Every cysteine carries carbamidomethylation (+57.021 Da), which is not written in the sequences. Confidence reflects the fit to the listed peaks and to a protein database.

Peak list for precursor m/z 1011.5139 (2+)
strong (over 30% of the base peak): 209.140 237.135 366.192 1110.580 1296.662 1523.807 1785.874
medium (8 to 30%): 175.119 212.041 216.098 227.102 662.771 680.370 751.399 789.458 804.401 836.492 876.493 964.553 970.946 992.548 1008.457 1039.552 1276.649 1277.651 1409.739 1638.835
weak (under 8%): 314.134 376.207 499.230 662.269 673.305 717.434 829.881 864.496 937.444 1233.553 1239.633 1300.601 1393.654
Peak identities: y1 +R (175.12), y7 (789.46), y8 +S (876.49), y9 +Y (1039.55), y10 +A (1110.58), y11 +E (1239.63), y12 +G (1296.66), y13 +I (1409.74), y14 +N (1523.81), y15 +N[+0.9840] (1638.84), y16 +F (1785.87), b2 +HV (237.14), b4 +FN[+0.9840] (499.23), b11 (1233.55), b3-H2O (366.19), a2 (209.14)
Top hit: HVFN[+0.9840]NIGEAYSPVTGIFR 0.95
Chemical formula: C93H136N24O27
Calculated monoisotopic mass: 2021.0007 Da
Precursor mass error: +6.2 ppm
Matched intensity: 63%
Backbone bonds with an ion: 11 of 17
Residues the ladder does not order: H1-V2, P12-F17

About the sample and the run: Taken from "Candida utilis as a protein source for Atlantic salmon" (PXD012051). The sample was prepared from Salmo salar. Sample details: material: blood plasma. The digesting enzyme was trypsin. Spectrometer: Q Exactive.